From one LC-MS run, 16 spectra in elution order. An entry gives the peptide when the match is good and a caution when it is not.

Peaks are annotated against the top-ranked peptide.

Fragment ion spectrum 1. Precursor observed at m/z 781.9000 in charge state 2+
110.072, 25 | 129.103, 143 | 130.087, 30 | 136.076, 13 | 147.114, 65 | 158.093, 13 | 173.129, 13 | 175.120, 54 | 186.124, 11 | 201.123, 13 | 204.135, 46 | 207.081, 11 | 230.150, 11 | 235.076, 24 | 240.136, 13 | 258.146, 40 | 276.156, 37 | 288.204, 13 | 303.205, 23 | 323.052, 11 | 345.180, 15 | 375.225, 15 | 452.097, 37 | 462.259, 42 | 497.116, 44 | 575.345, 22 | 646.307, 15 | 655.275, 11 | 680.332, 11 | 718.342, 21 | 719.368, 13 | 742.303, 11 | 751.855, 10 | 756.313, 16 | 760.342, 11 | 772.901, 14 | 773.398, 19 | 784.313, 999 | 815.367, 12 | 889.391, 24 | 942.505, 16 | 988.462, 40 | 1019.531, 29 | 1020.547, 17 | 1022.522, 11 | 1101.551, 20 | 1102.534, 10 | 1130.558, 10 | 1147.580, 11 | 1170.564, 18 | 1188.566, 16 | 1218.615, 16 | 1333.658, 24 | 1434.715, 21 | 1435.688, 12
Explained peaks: 147.114 is y1, 276.156 is y2, 375.225 is y3, 462.259 is y4, 575.345 is y5, 1019.531 is y9, 1147.580 is y10, 1218.615 is y11, 1333.658 is y12, 1434.715 is y13, 230.150 is b2, 345.180 is b3, 760.342 is b7, 889.391 is b8, 988.462 is b9, 1101.551 is b10, 1188.566 is b11, 129.103 is y1-H2O, 130.087 is y1-NH3, 258.146 is y2-H2O, 1130.558 is y10-NH3, 1170.564 is b11-H2O, 772.901 is precursor-H2O^2+, 773.398 is precursor-NH3^2+
Sequence: KTDAQSEEVISVEK (prob. 50%); else KTDAQSEEVLSVEK (prob. 50%)
I/L variants: identical fragment masses.

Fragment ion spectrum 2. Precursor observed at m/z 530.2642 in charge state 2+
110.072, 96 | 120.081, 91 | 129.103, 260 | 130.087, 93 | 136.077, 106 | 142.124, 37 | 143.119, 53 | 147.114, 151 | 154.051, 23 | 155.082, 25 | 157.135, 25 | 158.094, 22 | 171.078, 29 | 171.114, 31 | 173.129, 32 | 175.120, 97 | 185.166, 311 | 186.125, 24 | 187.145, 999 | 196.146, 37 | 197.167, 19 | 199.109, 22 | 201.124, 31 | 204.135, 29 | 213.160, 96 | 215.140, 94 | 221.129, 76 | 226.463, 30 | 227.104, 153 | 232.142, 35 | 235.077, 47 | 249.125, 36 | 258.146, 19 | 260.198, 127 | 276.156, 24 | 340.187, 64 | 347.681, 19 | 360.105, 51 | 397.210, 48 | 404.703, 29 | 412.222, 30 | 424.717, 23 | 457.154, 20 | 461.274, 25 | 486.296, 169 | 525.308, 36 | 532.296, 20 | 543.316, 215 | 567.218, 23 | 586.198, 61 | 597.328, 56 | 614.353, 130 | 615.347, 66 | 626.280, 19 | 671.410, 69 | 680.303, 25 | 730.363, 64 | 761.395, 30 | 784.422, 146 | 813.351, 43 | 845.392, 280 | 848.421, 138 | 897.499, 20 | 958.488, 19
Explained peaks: 147.114 is y1, 260.198 is y2, 486.296 is y4, 730.363 is y6, 845.392 is y7, 215.140 is b2, 129.103 is y1-H2O, 130.087 is y1-NH3, 597.328 is y5-H2O, 187.145 is a2, 340.187 is internal PEI, 360.105 is internal DDE
Sequence: TIDDEPEIK (prob. 99%)
Molecular formula: C45H74N10O19
Stretches of unproven order: T1-I2, D4-E5, P6-E7

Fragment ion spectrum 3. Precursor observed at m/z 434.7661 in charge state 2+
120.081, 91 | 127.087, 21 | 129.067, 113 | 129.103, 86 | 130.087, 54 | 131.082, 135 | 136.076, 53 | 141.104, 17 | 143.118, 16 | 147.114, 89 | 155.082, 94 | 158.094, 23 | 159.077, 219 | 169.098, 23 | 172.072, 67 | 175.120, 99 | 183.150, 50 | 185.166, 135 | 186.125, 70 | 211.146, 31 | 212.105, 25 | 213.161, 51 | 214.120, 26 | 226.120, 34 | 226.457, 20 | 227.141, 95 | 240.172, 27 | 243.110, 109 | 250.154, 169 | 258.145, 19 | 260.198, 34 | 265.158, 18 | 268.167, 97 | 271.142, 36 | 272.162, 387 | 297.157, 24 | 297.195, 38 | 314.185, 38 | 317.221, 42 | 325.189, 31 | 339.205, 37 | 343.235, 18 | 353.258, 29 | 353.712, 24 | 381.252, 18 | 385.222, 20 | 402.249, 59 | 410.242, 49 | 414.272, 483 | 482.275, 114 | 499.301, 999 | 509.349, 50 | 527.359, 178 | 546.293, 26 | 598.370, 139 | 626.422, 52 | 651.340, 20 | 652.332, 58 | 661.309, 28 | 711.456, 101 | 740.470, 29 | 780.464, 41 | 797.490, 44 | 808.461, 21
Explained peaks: 147.114 is y1, 260.198 is y2, 317.221 is y3, 414.272 is y4, 527.359 is y5, 626.422 is y6, 740.470 is y7, 797.490 is y8, 129.067 is b2, 243.110 is b3, 129.103 is y1-H2O, 130.087 is y1-NH3, 780.464 is y8-NH3, 268.167 is internal LPG, 271.142 is internal GNV, 381.252 is internal LPGI
Sequence: AGNVLPGIK (prob. 50%); else AGNVIPGIK (prob. 50%)
I/L variants: identical fragment masses.

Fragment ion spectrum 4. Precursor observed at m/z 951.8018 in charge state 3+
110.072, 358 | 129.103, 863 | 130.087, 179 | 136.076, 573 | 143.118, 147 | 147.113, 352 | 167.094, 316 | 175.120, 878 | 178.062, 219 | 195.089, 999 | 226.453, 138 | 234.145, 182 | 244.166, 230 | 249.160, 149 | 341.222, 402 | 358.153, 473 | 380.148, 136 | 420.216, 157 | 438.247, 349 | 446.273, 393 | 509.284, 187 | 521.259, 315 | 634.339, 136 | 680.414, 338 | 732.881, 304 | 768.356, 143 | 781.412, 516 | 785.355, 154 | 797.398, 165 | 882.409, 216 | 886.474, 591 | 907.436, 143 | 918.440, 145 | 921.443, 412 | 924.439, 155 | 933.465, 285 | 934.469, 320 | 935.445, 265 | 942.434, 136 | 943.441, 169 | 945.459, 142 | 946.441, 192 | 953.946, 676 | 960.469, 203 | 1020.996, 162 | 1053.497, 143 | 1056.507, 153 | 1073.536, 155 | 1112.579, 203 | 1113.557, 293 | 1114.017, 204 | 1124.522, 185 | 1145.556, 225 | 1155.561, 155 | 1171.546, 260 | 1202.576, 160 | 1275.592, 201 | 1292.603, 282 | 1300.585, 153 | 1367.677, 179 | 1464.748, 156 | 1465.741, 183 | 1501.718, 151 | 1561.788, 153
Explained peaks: 147.113 is y1, 244.166 is y2, 341.222 is y3, 680.414 is y6, 1112.579 is y10, 1367.677 is y13, 1464.748 is y14, 732.881 is y14^2+, 1561.788 is y15, 781.412 is y15^2+, 1124.522 is b10, 1292.603 is b12, 129.103 is y1-H2O, 130.087 is y1-NH3, 943.441 is b9-H2O, 1020.996 is b20-H2O^2+, 136.076 is immonium Y, 1465.741 is y14 iso1
Sequence: ENKPQSYGGYPAPPPSAPYGDPNKPPK (prob. 90%)
Molecular formula: C130H189N33O40
Stretches of unproven order: E1-Y10, P11-A12, P15-A17, P18-D21, P22-K24

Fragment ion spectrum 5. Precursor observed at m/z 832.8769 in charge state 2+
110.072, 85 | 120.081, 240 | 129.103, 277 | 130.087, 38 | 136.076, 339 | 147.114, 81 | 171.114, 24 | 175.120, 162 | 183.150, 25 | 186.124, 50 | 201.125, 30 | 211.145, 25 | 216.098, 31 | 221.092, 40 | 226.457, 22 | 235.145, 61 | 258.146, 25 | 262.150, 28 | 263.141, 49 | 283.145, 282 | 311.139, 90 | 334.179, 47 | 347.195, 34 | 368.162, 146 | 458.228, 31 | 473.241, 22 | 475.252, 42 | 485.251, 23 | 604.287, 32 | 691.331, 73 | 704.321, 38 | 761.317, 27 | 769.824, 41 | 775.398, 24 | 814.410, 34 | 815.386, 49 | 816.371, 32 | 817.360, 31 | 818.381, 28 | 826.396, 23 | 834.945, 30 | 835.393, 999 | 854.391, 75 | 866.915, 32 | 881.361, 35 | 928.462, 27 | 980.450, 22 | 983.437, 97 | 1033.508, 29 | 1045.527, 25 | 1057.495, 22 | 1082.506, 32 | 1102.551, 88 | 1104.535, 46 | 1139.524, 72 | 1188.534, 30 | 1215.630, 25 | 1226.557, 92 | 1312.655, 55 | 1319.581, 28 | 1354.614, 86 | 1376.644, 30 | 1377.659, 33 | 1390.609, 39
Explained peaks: 147.114 is y1, 347.195 is y3, 475.252 is y4, 604.287 is y5, 691.331 is y6, 854.391 is y7, 983.437 is y8, 1082.506 is y9, 1139.524 is y10, 1226.557 is y11, 1354.614 is y13, 311.139 is b2, 368.162 is b3, 129.103 is y1-H2O, 130.087 is y1-NH3, 258.146 is y2-H2O, 458.228 is y4-NH3, 283.145 is a2, 216.098 is internal GAS, 120.081 is immonium F, 136.076 is immonium Y
Sequence: FYGASGVEYSEQAEK (prob. 99%)
Molecular formula: C74H105N17O27
Stretches of unproven order: F1-Y2, A13-E14

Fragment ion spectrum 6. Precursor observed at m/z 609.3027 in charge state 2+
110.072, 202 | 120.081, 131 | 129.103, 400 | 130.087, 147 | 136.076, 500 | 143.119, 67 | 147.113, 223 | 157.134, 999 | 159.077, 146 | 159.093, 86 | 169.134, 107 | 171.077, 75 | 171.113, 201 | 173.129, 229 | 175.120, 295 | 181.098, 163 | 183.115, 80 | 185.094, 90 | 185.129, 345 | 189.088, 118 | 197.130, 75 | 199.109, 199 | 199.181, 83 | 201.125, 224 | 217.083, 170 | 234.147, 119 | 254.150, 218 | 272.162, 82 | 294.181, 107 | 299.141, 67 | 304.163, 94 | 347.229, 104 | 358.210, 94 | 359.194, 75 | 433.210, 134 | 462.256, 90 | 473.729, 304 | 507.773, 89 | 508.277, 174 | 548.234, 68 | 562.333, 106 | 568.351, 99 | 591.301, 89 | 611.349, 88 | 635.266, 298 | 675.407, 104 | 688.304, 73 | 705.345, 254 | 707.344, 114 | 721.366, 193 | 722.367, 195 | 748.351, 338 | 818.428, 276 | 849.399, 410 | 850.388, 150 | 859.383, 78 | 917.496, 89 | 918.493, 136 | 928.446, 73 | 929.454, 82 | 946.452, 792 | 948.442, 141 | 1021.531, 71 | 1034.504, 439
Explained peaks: 175.120 is y1, 304.163 is y2, 433.210 is y3, 548.234 is y4, 635.266 is y5, 748.351 is y6, 849.399 is y7, 946.452 is y8, 473.729 is y8^2+, 159.077 is b2, 272.162 is b3, 928.446 is y8-H2O, 254.150 is b3-H2O, 929.454 is y8-H2O iso1
Sequence: ASLPTLSDEER (prob. 99%)
Molecular formula: C50H84N14O21
Stretches of unproven order: A1-S2

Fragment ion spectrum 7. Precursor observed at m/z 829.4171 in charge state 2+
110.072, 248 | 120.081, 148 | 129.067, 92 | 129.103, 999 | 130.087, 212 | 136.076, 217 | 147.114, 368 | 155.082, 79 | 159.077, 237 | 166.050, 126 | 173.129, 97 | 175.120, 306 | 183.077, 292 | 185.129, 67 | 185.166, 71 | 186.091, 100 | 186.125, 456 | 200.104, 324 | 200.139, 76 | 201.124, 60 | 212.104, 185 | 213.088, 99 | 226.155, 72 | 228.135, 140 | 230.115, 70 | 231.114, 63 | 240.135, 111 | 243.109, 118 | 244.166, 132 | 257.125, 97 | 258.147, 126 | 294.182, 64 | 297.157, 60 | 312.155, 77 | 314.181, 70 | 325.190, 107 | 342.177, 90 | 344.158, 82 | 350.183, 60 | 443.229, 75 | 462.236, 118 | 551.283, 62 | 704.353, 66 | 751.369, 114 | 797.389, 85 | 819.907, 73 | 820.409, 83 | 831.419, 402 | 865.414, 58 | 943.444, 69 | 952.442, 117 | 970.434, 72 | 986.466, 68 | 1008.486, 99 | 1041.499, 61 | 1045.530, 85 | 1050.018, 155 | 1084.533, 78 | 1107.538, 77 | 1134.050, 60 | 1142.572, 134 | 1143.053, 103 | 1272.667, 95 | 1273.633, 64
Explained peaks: 147.114 is y1, 294.182 is y2, 551.283 is y4, 1084.533 is y9, 226.155 is b2, 1008.486 is b9, 1107.538 is b10, 129.103 is y1-H2O, 130.087 is y1-NH3, 820.409 is precursor-H2O^2+, 120.081 is immonium F, 136.076 is immonium Y
Sequence: KPGQYSEAFVEQFK (prob. 90%)
Molecular formula: C77H112N18O23
Stretches of unproven order: K1-P2, G3-Y5, S6-F9, E11-Q12

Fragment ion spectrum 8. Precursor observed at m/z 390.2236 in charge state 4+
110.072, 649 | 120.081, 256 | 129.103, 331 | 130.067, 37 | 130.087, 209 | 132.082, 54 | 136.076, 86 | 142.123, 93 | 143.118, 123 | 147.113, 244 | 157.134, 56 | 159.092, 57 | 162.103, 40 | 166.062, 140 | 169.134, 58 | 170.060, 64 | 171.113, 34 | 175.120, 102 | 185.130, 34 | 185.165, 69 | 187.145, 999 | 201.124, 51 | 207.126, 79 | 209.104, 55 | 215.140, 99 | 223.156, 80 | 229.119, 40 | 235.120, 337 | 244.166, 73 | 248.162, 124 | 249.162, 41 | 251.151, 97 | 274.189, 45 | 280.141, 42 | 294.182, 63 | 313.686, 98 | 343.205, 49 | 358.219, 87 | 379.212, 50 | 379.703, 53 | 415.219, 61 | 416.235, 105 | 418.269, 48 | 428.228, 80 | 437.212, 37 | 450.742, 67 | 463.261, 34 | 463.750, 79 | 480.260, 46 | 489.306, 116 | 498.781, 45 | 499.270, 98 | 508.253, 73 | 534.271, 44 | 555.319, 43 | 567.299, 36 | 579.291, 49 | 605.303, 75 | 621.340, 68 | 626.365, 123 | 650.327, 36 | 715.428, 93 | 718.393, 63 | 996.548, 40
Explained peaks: 147.113 is y1, 248.162 is y2, 418.269 is y4, 489.306 is y5, 626.365 is y6, 313.686 is y6^2+, 463.261 is y9^2+, 996.548 is y10, 498.781 is y10^2+, 555.319 is y11^2+, 416.235 is y12^3+, 215.140 is b2, 129.103 is y1-H2O, 130.087 is y1-NH3, 201.124 is y4-NH3^2+, 294.182 is b3-H2O, 187.145 is a2, 143.118 is internal AV-CO, 157.134 is internal LA-CO, 171.113 is internal AV, 185.130 is internal LA, 207.126 is internal PH-CO, 209.104 is internal HA, 223.156 is internal HL-CO, 235.120 is internal PH, 251.151 is internal HL, 280.141 is internal HAA, 379.212 is internal HAAV, 534.271 is internal PHLAD, 605.303 is internal PHLADA, 110.072 is immonium H
Sequence: TIPHLADAIHAAVTK (prob. 99%)
Molecular formula: C70H116N20O20
Stretches of unproven order: T1-I2, D7-I9, A12-V13

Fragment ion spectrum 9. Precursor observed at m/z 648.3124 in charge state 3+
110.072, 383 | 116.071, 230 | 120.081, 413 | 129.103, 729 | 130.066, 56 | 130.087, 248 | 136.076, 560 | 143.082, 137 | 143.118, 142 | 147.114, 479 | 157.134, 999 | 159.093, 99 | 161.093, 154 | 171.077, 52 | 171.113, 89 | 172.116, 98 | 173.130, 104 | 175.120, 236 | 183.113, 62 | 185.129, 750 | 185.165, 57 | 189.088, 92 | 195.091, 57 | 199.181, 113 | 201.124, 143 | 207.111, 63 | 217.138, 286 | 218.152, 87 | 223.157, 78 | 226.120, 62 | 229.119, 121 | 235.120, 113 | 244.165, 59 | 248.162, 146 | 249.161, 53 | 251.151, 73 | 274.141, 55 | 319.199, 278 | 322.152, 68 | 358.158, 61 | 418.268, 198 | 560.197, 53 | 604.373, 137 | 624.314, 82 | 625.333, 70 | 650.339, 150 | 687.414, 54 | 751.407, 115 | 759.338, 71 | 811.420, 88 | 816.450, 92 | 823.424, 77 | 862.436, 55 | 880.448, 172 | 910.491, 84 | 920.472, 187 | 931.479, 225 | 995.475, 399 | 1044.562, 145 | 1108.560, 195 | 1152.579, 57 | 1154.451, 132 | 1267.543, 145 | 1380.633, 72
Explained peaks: 147.114 is y1, 218.152 is y2, 183.113 is y3^2+, 1152.579 is y10, 189.088 is b2, 129.103 is y1-H2O, 130.087 is y1-NH3, 201.124 is y2-NH3, 171.077 is b2-H2O, 161.093 is a2, 110.072 is immonium H, 120.081 is immonium F, 136.076 is immonium Y
Sequence: STGEVM(ox)GIHYESSIAFAK (prob. 90%)
Molecular formula: C85H131N21O29S
Stretches of unproven order: S1-T2, G3-I8, H9-A15
Looks chimeric with: ALLDEM(ox)SVVATK, 2+, precursor 646.84. Ions: 185.129 is b2, 248.162 is y2, 319.199 is y3, 418.268 is y4, 604.373 is y6, 751.407 is y7, 880.448 is y8, 995.475 is y9, 1108.560 is y10

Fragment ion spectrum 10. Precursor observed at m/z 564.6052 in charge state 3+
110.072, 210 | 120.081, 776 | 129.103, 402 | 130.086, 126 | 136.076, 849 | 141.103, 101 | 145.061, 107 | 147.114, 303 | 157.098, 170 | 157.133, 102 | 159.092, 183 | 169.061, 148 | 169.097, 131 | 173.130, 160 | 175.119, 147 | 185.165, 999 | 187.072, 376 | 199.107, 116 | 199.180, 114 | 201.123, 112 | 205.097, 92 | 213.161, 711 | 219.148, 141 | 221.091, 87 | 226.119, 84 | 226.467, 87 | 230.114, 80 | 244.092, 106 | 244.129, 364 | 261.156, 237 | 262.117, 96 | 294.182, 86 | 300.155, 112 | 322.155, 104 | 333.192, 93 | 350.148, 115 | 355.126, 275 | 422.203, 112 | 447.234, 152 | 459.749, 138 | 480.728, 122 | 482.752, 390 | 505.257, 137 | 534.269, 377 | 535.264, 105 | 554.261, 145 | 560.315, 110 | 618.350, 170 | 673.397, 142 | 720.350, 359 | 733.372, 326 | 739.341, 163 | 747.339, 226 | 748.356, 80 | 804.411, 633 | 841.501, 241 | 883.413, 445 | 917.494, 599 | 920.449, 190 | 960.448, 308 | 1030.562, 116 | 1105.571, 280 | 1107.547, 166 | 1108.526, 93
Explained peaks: 147.114 is y1, 294.182 is y2, 747.339 is y6, 960.448 is y9, 480.728 is y9^2+, 554.261 is y10^2+, 187.072 is b2, 244.092 is b3, 129.103 is y1-H2O, 130.086 is y1-NH3, 169.061 is b2-H2O, 355.126 is b4-H2O, 262.117 is internal FGG, 300.155 is internal GEL, 110.072 is immonium H, 120.081 is immonium F
Sequence: EGGELVFGGVDSNHFK (prob. 90%)
Molecular formula: C75H110N20O25
Stretches of unproven order: E1-G2, E4-V6, G8-V10, D11-H14

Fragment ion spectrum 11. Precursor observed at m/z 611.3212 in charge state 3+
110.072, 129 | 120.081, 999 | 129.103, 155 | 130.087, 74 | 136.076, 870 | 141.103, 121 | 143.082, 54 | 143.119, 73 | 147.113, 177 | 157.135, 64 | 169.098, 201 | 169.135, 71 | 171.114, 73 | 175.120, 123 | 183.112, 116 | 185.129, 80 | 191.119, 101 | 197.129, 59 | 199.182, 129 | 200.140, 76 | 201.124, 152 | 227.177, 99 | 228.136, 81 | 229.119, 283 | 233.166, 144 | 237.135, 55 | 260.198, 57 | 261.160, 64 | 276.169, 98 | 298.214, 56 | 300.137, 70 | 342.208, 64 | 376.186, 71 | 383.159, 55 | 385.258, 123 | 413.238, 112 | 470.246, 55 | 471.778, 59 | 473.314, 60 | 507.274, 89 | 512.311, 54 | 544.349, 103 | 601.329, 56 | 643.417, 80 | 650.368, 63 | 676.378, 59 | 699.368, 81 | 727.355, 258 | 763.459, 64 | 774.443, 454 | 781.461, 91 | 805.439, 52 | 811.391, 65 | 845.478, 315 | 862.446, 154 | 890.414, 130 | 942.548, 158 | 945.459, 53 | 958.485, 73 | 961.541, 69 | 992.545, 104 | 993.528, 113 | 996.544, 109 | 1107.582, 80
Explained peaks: 147.113 is y1, 473.314 is y4, 544.349 is y5, 643.417 is y6, 942.548 is y9, 471.778 is y9^2+, 237.135 is b2, 507.274 is b6, 727.355 is b8, 890.414 is b9, 129.103 is y1-H2O, 130.087 is y1-NH3, 300.137 is internal PAM, 470.246 is internal PAMVA, 110.072 is immonium H, 136.076 is immonium Y
Sequence: HVGVGGYGYPAMVALNVK (prob. 99%)
Molecular formula: C84H130N22O22S
Stretches of unproven order: H1-V2, G3-G6, Y7-G8, P10-M12, L15-V17

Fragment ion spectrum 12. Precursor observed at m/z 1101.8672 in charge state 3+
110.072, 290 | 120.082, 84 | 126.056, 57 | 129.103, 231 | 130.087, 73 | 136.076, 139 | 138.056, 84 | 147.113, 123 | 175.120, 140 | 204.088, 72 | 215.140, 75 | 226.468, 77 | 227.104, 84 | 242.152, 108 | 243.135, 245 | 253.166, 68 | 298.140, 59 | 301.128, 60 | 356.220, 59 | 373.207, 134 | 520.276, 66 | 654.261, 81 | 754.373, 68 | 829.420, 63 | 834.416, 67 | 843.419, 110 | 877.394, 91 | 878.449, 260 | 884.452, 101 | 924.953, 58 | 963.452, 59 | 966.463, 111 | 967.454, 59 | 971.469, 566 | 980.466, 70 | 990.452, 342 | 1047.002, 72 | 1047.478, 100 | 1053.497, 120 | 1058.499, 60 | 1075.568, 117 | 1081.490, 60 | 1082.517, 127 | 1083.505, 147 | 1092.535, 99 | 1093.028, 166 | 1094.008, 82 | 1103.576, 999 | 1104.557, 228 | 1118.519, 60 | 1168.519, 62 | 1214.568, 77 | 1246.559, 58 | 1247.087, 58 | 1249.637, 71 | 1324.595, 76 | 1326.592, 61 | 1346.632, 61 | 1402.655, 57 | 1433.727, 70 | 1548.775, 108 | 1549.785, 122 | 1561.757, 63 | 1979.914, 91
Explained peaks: 147.113 is y1, 520.276 is y5, 754.373 is y7, 966.463 is y9, 1053.497 is y10, 1168.519 is y11, 877.394 is y16^2+, 1979.914 is y18, 990.452 is y18^2+, 1047.002 is y19^2+, 1082.517 is y20^2+, 1246.559 is y23^2+, 1346.632 is y25^2+, 243.135 is b2, 356.220 is b3, 129.103 is y1-H2O, 130.087 is y1-NH3, 215.140 is a2, 298.140 is internal PEA, 136.076 is immonium Y
Sequence: LELQQSLEQAALPEAQEEKDSPDYASGTQK (prob. 90%)
Molecular formula: C140H223N37O55
Stretches of unproven order: L1-E2, S6-L7, E8-A10, P13-E14, A15-K19, P22-D23, Y24-A25, S26-Q29

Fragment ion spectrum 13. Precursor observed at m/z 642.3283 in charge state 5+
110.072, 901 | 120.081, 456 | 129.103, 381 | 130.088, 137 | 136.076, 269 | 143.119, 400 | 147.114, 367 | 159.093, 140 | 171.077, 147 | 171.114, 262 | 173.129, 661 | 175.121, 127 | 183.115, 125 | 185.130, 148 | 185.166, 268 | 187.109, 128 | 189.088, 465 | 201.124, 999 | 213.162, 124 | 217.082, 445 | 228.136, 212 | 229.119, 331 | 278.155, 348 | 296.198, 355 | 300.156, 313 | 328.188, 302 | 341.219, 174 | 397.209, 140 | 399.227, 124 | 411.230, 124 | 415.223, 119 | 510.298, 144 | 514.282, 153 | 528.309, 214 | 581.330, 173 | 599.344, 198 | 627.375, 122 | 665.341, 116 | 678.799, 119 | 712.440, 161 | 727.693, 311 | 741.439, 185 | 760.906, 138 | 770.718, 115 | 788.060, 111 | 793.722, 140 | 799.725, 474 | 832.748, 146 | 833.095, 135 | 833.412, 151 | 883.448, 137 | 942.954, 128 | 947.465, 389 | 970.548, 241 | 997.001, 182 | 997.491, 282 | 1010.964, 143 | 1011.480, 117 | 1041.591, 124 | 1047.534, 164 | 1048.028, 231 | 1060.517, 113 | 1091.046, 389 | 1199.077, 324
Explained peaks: 147.114 is y1, 278.155 is y2, 514.282 is y4, 627.375 is y5, 970.548 is y8, 1041.591 is y9, 760.906 is y13^2+, 947.465 is y16^2+, 997.001 is y17^2+, 1047.534 is y18^2+, 1091.046 is y19^2+, 727.693 is y19^3+, 770.718 is y20^3+, 1199.077 is y21^2+, 799.725 is y21^3+, 832.748 is y22^3+, 201.124 is b2, 528.309 is b5, 712.440 is b7, 129.103 is y1-H2O, 130.088 is y1-NH3, 183.115 is b2-H2O, 296.198 is b3-H2O, 510.298 is b5-H2O, 173.129 is a2, 143.119 is internal AV-CO, 171.077 is internal ST-H2O, 171.114 is internal AV, 185.130 is internal LA, 185.166 is internal LV-CO, 187.109 is internal VS, 189.088 is internal ST, 213.162 is internal LV, 217.082 is internal SE, 229.119 is internal DL, 300.156 is internal DLA, 328.188 is internal LVD, 399.227 is internal VDLA, 415.223 is internal SLVD, 110.072 is immonium H, 1048.028 is y18^2+ iso1
Sequence: LSLVDLAVSESTVEEDRGEHATELLHVMK (prob. 98%)
Molecular formula: C137H227N37O49S
Stretches of unproven order: L1-S2, L3-D5, L6-A7, E14-D16, R17-H20, T22-L24, H26-V27

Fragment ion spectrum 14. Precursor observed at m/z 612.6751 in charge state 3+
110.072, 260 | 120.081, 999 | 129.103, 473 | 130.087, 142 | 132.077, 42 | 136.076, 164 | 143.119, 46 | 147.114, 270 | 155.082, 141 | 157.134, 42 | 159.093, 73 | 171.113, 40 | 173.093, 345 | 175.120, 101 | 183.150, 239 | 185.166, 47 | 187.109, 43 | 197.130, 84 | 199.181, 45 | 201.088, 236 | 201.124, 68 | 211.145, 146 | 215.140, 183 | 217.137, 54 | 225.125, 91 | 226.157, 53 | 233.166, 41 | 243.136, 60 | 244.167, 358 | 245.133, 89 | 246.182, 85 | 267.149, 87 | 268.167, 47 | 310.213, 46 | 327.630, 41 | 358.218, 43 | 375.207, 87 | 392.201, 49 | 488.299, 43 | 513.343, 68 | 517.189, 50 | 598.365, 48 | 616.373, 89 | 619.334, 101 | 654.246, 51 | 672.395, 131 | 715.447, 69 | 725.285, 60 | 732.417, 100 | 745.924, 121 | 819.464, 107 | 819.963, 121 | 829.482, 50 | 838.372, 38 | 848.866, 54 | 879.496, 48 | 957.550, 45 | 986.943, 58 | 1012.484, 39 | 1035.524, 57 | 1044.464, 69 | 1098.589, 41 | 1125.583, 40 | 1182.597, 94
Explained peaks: 147.114 is y1, 244.167 is y2, 375.207 is y3, 488.299 is y4, 619.334 is y5, 732.417 is y6, 879.496 is y7, 616.373 is b6, 715.447 is b7, 358.218 is b7^2+, 829.482 is b8, 957.550 is b9, 129.103 is y1-H2O, 130.087 is y1-NH3, 226.157 is y2-H2O, 598.365 is b6-H2O, 392.201 is internal FIM, 120.081 is immonium F
Sequence: KLSLSSVNQFIMLMPK (prob. 99%)
Molecular formula: C83H142N20O22S2
Stretches of unproven order: K1-S6

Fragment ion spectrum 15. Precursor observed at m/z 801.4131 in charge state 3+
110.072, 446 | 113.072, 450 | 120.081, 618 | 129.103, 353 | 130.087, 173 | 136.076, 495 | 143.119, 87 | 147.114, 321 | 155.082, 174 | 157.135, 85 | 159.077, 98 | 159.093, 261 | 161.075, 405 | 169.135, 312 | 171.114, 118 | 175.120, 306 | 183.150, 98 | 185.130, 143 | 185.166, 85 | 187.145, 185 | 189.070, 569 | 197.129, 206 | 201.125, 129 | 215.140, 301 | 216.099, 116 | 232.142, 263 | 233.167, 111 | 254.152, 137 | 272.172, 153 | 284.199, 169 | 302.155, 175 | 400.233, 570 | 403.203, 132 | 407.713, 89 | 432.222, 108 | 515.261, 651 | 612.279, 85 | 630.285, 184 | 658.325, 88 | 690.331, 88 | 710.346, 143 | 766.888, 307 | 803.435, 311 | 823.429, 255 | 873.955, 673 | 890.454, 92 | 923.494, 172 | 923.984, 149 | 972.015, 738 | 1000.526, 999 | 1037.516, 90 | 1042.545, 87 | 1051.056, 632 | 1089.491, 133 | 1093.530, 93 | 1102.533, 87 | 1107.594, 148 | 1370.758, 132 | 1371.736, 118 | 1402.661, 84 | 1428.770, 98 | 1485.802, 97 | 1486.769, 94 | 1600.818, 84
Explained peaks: 175.120 is y1, 272.172 is y2, 400.233 is y3, 515.261 is y4, 630.285 is y5, 710.346 is y11^2+, 766.888 is y12^2+, 823.429 is y13^2+, 873.955 is y14^2+, 923.494 is y15^2+, 972.015 is y16^2+, 1000.526 is y17^2+, 1051.056 is y18^2+, 1107.594 is y19^2+, 189.070 is b2, 302.155 is b3, 403.203 is b4, 612.279 is y5-H2O, 1102.533 is y9-NH3, 1402.661 is y11-NH3, 1042.545 is y18-NH3^2+, 161.075 is a2, 155.082 is internal GP, 159.077 is internal TG, 169.135 is internal PV-CO, 187.145 is internal LT-CO, 197.129 is internal PV, 201.125 is internal VT, 215.140 is internal LT, 254.152 is internal GPV, 120.081 is immonium F, 159.093 is immonium W
Sequence: GMLTGPVTILNWSFVRDDQPR (prob. 99%)
Molecular formula: C107H168N30O31S
Stretches of unproven order: G1-M2, N11-R16

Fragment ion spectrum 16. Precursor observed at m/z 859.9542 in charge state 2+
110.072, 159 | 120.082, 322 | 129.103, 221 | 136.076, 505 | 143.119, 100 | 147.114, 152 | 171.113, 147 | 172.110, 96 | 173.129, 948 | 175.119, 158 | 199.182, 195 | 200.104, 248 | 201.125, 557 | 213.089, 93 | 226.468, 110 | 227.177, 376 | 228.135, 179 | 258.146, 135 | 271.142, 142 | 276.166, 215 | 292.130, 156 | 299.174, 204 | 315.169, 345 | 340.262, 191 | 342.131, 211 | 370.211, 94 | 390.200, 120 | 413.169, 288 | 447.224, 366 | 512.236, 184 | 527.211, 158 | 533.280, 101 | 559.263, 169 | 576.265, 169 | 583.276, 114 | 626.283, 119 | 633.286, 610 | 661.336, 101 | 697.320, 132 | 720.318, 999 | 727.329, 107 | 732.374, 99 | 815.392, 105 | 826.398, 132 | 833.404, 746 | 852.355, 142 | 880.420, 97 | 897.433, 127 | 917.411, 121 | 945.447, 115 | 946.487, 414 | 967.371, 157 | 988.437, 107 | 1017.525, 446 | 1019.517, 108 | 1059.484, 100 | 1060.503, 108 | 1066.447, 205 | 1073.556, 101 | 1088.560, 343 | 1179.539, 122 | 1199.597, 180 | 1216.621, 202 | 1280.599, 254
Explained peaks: 175.119 is y1, 276.166 is y2, 852.355 is y7, 967.371 is y8, 1066.447 is y9, 1179.539 is y10, 1280.599 is y11, 227.177 is b2, 340.262 is b3, 199.182 is a2
Sequence: ILLVTLVDSMENDTR (prob. 90%)
Molecular formula: C73H127N19O26S
Stretches of unproven order: S9-D13

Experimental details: Digestion: trypsin. The technique used to fragment the peptides was HCD.